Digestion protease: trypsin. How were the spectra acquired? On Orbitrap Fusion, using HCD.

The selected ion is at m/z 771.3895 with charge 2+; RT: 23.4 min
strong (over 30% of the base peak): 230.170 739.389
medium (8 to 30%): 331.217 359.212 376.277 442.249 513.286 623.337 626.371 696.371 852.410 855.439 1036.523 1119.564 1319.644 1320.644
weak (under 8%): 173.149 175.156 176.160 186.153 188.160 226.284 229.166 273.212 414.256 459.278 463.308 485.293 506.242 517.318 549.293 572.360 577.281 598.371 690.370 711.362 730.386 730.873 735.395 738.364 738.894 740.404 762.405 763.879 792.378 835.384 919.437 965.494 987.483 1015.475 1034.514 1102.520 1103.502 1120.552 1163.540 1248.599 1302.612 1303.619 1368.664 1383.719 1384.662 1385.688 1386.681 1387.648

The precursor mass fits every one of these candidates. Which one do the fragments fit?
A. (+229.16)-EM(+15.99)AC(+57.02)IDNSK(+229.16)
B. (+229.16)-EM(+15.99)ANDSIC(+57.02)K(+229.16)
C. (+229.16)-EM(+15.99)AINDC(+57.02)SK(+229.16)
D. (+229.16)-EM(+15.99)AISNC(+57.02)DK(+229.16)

Candidate C, (+229.16)-EM(+15.99)AINDC(+57.02)SK(+229.16). b and y ions matched: 7 for A, 6 for B, 12 for C and 8 for D.

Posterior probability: 0.99
Fragment ions: 230.170 = whole tag | 331.217 = a1+ | 359.212 = b1+ | 376.277 = y1+ | 442.249 = b2-CH4SO+ | 463.308 = y2+ | 506.242 = b2+ | 513.286 = b3-CH4SO+ | 549.293 = a3+ | 577.281 = b3+ | 623.337 = y3+ | 626.371 = b4-CH4SO+ | 690.370 = b4+ | 738.364 = y4+ | 739.389 = prec-CH4SO++ | 835.384 = y5-NH3+ | 852.410 = y5+ | 855.439 = b6-CH4SO+ | 919.437 = b6+ | 965.494 = y6+ | 1015.475 = b7-CH4SO+ | 1036.523 = y7+ | 1119.564 = y8-CH4SO+